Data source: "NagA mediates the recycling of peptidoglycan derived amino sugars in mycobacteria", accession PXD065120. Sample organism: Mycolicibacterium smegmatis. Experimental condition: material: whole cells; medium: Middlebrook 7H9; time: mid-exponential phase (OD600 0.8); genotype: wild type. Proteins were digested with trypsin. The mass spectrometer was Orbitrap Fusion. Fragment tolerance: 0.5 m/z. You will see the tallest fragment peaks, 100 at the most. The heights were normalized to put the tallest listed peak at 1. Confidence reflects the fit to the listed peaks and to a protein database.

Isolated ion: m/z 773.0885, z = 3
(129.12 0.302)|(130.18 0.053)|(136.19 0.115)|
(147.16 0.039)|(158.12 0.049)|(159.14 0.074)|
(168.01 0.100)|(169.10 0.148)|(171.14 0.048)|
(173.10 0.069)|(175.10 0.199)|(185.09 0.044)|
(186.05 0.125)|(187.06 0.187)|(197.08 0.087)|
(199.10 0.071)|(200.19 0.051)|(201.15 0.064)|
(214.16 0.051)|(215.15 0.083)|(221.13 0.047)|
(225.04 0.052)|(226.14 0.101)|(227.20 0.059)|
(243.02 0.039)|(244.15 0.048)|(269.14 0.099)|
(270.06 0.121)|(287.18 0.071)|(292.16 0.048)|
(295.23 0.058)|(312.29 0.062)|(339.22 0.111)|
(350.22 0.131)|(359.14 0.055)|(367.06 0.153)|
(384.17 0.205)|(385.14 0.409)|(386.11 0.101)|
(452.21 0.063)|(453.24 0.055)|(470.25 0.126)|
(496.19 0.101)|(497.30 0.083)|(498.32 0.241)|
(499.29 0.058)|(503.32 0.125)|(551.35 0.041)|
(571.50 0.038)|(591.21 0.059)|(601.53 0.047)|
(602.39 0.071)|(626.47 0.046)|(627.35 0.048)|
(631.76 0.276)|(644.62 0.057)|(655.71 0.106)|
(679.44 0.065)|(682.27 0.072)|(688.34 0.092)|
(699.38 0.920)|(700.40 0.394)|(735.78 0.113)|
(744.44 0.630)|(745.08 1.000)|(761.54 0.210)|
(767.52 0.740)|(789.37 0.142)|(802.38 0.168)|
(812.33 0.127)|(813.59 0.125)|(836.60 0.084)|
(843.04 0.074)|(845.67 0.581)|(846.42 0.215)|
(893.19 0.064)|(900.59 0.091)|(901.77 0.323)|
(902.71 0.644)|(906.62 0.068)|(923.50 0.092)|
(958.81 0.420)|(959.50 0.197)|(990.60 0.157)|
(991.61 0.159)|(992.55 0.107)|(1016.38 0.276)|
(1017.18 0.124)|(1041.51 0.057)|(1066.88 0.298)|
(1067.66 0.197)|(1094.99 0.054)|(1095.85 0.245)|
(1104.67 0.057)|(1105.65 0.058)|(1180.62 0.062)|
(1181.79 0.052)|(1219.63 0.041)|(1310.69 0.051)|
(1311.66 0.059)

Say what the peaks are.
y1 +R (175.10) | y4 +VQT (503.32) | y5 +V (602.39) | y6 +P (699.38) | y6 2+ (350.22) | y8 +YK (990.60) | y9 +D (1105.65) | y11 2+ +RL (688.34) | y12 2+ +I (744.44) | y14 2+ +SD (845.67) | y15 2+ +L (901.77) | y16 2+ +L (958.81) | y17 2+ +D (1016.38) | y18 2+ +T (1066.88) | b2 +QG (186.05) | b3 +T (287.18) | y14-H2O 2+ (836.60) | b2-H2O (168.01) | b2-NH3 (169.10) | b3-H2O (269.14) | b3-NH3 (270.06) | b4-H2O (384.17) | b4-NH3 (385.14) | b8-H2O (812.33) | b12-NH3 (1310.69) | y13 2+ or a8 (802.38) | p-H2O 3+ (767.52) | immonium Y (136.19) | b4-NH3 isotope (386.11) | y6 isotope (700.40)

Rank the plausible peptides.
QGTDLLSDIRLDYKPVVQTR
Est. probability: 0.99
Other possibilities: n/a

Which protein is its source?
Succinate dehydrogenase flavoprotein subunit (sdhA, I7FYK4), residues 557 to 576.

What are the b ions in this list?
b2 and b3.

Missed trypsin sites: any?
1, after R10.